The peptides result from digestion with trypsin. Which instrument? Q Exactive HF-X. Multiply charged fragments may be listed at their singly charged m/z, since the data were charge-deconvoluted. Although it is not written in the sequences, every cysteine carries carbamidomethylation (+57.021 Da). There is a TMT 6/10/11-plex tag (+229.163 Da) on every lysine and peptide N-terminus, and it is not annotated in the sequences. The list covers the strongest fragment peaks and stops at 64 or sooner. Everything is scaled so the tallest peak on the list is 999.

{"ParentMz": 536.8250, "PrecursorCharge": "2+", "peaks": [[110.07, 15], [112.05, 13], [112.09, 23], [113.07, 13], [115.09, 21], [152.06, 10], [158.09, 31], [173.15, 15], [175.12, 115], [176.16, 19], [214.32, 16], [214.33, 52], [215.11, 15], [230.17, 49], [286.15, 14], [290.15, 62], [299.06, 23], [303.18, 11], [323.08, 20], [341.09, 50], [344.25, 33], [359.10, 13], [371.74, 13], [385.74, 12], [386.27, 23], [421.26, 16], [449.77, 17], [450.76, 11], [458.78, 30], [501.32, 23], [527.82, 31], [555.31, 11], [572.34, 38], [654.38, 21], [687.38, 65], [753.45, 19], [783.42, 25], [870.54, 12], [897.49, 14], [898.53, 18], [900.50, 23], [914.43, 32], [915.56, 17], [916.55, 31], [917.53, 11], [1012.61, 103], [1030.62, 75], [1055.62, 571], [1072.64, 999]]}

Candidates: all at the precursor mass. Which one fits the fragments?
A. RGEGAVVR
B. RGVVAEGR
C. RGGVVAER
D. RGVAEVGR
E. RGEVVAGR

RGEVVAGR, option E. b and y ions matched: 7 for A, 6 for B, 5 for C, 6 for D and 10 for E.

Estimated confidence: highly likely
Fragment ions:
175.12,y(1)
303.18,y(3)
501.32,y(5)
687.38,y(7)
386.27,b(1)
572.34,b(3)
385.74,b(5)++
421.26,b(6)++
898.53,b(7)
449.77,b(7)++
158.09,y(1)-NH3
215.11,y(2)-NH3
286.15,y(3)-NH3
555.31,b(3)-NH3
654.38,b(4)-NH3
753.45,b(5)-NH3
870.54,a(7)
527.82,p-H2O++
1072.64,p
112.09,imm R-NH3
230.17,tag ion